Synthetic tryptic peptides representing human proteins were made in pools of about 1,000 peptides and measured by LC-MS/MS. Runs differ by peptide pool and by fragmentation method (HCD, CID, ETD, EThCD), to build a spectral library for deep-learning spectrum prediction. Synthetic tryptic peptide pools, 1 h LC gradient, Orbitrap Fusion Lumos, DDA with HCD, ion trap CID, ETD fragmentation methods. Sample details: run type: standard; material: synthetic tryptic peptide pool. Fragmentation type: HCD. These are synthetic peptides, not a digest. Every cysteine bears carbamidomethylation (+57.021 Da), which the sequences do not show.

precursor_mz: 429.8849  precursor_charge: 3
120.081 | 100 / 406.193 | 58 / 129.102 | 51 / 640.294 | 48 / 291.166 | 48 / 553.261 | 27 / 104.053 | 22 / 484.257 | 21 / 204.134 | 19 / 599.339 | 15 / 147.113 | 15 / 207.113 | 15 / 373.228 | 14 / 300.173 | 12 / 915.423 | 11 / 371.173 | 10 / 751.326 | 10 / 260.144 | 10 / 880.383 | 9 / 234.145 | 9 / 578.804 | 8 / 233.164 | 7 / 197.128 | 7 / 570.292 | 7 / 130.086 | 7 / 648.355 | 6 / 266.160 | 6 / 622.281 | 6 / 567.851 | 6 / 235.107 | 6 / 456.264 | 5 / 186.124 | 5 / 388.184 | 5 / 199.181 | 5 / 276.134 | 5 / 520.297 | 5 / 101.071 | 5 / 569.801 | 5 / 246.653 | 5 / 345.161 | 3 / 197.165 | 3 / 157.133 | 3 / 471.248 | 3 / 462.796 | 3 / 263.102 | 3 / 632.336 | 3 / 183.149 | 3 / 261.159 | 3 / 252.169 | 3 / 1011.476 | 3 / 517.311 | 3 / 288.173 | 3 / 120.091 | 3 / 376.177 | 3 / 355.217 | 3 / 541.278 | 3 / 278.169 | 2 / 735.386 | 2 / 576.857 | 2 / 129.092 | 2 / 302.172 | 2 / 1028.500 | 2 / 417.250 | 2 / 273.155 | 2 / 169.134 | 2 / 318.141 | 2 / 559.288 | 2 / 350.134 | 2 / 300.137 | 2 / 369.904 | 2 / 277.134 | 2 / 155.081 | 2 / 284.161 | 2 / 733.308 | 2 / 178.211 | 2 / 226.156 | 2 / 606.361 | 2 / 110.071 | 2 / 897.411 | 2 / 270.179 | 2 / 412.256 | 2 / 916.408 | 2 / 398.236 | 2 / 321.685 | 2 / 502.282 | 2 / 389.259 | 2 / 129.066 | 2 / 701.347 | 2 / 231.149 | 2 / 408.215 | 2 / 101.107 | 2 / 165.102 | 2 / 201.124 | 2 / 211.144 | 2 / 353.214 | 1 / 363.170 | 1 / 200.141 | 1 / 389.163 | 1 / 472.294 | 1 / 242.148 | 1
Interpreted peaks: y1 +K (147.113), y2 +G (204.134), y3 +S (291.166), y4 +D (406.193), y5 +F (553.261), y5 2+ (277.134), y6 +S (640.294), y8 +FQ (915.423), y9 +I (1028.500), y10 2+ +K (578.804), b2 +MK (260.144), b3 +I (373.228), b4 +F (520.297), b5 +Q (648.355), b6 +S (735.386), y1-H2O (129.102), y1-NH3 (130.086), y2-H2O (186.124), y3-H2O (273.155), y4-H2O (388.184), y4-NH3 (389.163), y6-H2O (622.281), y7-NH3 (751.326), y8-H2O (897.411), y9-NH3 (1011.476), y10-H2O 2+ (569.801), y10-NH3 2+ (570.292), b3-H2O (355.217), b4-H2O (502.282), SF-CO internal (207.113), IF-CO internal (233.164), SF internal (235.107), IF internal (261.159), FD internal (263.102), FQ internal (276.134), FQS-H2O internal (345.161), SFD internal (350.134), FQS internal (363.170), KIF internal (389.259), KIFQ internal (517.311), Imm-Q (101.071), Imm-K (101.107), Imm-M (104.053), Imm-F (120.081)
Best match: MKIFQSFDSGK
Chance of being right: 0.99
Runners-up: nothing close
Elemental formula: C58H90N14O17S | Precursor error: -0.0 ppm | Matched intensity: 74% | Backbone bonds with an ion: 10 of 10 | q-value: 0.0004 | Order not shown by the fragments: none